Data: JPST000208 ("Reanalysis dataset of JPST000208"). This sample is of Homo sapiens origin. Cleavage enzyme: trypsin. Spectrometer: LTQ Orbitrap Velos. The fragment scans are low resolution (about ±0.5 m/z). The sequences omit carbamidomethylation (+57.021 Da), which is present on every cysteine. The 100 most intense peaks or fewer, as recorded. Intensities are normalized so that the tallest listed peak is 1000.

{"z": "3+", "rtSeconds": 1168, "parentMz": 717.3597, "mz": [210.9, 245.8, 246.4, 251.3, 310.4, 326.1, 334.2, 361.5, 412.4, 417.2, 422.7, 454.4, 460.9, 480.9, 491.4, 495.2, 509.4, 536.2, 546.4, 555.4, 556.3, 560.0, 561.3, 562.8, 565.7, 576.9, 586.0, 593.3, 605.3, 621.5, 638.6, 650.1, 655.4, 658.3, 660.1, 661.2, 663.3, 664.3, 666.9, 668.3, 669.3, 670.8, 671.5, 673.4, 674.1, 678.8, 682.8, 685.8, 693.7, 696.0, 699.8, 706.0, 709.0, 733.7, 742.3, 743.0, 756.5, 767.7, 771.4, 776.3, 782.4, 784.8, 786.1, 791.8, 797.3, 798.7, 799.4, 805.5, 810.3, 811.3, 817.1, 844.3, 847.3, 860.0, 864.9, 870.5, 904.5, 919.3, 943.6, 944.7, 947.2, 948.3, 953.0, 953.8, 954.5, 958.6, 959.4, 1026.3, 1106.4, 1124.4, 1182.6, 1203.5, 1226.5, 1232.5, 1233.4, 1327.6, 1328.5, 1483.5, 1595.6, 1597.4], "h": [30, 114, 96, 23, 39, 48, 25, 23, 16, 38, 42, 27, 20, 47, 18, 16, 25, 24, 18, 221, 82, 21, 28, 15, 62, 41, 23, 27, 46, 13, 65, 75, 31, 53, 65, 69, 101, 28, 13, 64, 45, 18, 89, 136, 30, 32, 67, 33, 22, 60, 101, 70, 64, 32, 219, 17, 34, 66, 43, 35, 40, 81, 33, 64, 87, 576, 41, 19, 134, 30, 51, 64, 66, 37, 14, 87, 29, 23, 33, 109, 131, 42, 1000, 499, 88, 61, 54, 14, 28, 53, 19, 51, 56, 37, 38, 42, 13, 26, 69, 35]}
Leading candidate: [Gln->pyro-Glu]-QSSHHIHHPLSTHLPPDAR (near certain, 99%)
Chemical formula: C94H140N32O27
Calculated mass: 2149.0566 Da
Mass error: +0.3 ppm
Intensity explained: 41%
Source protein: Anion exchange protein 2 (SLC4A2, P04920)
Position in protein: 76-94
Species: Homo sapiens
Observed mass: 2149.057 Da
Peak assignments:
* 953.0 = b17++
* 798.7 = b14++
* 555.4 = y5+
* 742.3 = b13++
* 673.4 = b12++ or b6+
* 810.3 = b7+
* 947.2 = b8+
* 246.4 = y2+
* 556.3 = y5+ iso1
* 1595.6 = b14+
* 668.3 = y6+
* 1327.6 = b12-H2O+
* 948.3 = b8+ iso1
* 811.3 = b7+ iso1
* 1106.4 = y10+
* 805.5 = y7+
* 1328.5 = b12-H2O+ iso1